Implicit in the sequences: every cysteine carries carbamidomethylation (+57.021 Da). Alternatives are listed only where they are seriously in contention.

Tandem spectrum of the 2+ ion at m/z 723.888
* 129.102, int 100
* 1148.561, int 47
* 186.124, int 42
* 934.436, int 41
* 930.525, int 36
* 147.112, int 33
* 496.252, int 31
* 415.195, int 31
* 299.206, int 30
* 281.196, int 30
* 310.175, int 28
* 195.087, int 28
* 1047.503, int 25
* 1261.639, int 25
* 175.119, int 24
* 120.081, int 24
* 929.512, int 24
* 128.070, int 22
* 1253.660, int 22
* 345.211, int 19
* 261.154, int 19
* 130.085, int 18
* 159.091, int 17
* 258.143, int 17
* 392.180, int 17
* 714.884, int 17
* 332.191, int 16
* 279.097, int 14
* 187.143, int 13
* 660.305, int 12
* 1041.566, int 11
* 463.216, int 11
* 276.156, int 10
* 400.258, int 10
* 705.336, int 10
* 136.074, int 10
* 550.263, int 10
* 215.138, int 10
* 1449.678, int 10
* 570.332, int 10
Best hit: GKLTLTDDDVIEK
Probability: 0.99
Alternative assignments: nothing close
Modifications: none; Calculated mass: 1445.7613 Da; Share of listed intensity explained: 48%; Backbone bonds with an ion: 6 of 12; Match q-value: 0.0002; Protein match: E1 ubiquitin-activating enzyme (AXG93_421s1070, A0A176VKI0); Location: 498-510; Taxon: Marchantia polymorpha
Labelled peaks: y1-H2O 129.102; y1-NH3 130.085; y1 147.112; b2 186.124; y2-H2O 258.143; y2 276.156; b3-H2O 281.196; b3 299.206; b4 400.258; precursor-H2O^2 714.884; y8 934.436; y9 1047.503; y10 1148.561; y11 1261.639

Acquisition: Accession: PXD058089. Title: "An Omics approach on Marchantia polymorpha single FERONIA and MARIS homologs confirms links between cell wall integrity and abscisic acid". Taxonomy: Marchantia polymorpha. Sample conditions: run type: fraction series; material: thallus with rhizoids; pooled conditions: Tak-1, Tak-2, Mpfer-1, Mpmri-1; extract: strong cation exchange fractionation; fraction: SCX fraction 7. Proteolytic enzyme: trypsin. Fragment spectra were generated by HCD and measured on Q Exactive Plus.